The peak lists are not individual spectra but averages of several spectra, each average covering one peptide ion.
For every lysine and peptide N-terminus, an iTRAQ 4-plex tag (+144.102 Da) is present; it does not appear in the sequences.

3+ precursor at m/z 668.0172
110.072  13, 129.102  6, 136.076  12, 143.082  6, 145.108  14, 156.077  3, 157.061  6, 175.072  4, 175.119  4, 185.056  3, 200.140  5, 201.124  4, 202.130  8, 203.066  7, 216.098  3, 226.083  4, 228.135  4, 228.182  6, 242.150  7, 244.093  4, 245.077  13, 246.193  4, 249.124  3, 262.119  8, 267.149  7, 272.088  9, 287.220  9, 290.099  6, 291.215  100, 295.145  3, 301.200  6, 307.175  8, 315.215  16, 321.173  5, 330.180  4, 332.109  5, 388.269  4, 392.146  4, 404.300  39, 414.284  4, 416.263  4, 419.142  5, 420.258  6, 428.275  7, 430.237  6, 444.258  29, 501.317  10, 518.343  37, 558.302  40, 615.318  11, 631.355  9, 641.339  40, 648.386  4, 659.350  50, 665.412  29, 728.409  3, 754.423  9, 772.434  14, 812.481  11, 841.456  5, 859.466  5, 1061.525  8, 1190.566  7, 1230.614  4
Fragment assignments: {"145.108": "cleaved tag", "157.061": "SS-H2O internal", "175.072": "SS internal", "185.056": "SD-H2O internal", "200.140": "NI-CO internal", "201.124": "IS internal", "202.130": "b1+", "203.066": "SD internal", "216.098": "NT internal", "226.083": "EN-H2O internal", "228.135": "NI internal", "244.093": "EN internal", "245.077": "DE internal", "262.119": "FN internal", "267.149": "FF-CO internal", "272.088": "SSD-H2O internal", "287.220": "a2+", "290.099": "SSD internal", "291.215": "y1+", "295.145": "FF internal", "315.215": "b2+", "332.109": "SDE internal", "392.146": "DEF internal", "404.300": "y2+", "416.263": "a3+", "419.142": "SSDE internal", "444.258": "b3+", "501.317": "y3-NH3+", "518.343": "y3+", "558.302": "b4+", "631.355": "a5+", "641.339": "b5-H2O+", "648.386": "y4-NH3+", "659.350": "b5+", "665.412": "y4+", "754.423": "b6-H2O+", "772.434": "b6+", "812.481": "y5+", "841.456": "b7-H2O+", "859.466": "b7+", "1061.525": "b9+", "1190.566": "b10+", "1230.614": "y9+"}
Peptide: GIENTISSDEFFNIK
Reliability: 0.99
Lower-ranked matches: none close
Modifications: only the fixed ones
Cleavages seen: 13 of 14
Taxon: Plasmodium falciparum
Order not fixed by the main ion series: S8-D9

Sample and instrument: Sample organism: Plasmodium falciparum. Fragmented using HCD.